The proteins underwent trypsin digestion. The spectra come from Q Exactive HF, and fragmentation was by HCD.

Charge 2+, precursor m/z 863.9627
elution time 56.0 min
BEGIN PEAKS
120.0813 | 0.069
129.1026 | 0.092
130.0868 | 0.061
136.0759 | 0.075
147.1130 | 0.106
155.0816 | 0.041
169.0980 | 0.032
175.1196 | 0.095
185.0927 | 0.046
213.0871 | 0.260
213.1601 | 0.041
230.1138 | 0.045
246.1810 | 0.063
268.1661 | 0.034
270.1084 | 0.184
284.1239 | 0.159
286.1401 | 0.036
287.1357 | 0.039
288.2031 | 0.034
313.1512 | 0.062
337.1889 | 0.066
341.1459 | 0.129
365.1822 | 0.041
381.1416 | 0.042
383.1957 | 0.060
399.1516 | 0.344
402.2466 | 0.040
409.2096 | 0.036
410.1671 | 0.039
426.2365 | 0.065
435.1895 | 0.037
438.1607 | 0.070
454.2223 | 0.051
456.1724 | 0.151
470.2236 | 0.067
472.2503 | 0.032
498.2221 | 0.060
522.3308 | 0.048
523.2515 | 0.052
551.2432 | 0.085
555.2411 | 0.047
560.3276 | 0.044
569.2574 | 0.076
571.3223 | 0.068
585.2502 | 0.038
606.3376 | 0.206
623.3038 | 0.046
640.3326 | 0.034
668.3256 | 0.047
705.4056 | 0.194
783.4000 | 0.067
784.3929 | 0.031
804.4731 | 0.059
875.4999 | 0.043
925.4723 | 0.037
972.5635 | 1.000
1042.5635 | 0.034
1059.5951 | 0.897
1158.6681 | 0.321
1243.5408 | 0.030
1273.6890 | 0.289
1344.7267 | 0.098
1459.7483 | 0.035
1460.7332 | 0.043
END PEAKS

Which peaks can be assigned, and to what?
120.08	immonium F
155.08	int GP
169.10	int PA
175.12	y1+
185.09	int SP
213.09	int PD
268.17	b3+
270.11	int GPD
284.12	int PDA
286.14	int ADV
288.20	y2+
341.15	int GPDA
365.18	b4-H2O+
383.20	b4+
399.15	int PDAD
402.25	y3+
498.22	int PDADV
551.24	b6-H2O+
569.26	b6+
571.32	y11-NH3++
585.25	int PDADVS
606.34	y5+
640.33	a7+
668.33	b7+
705.41	y6+
804.47	y7+
972.56	y9+
1042.56	y10-NH3+
1059.60	y10+
1158.67	y11+
1273.69	y12+
1344.73	y13+
1459.75	y14+

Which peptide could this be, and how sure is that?
- LGPDADVSPAVVGFNLR: very high

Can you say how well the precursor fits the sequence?
The error is +3.4 ppm relative to the theoretical m/z of 863.9598.

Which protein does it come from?
YbhB/YbcL family Raf kinase inhibitor-like protein (OGH68_07780, A0ABY6I546), residues 143 to 159.

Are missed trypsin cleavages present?
None.

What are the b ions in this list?
b3, b4, b6 and b7.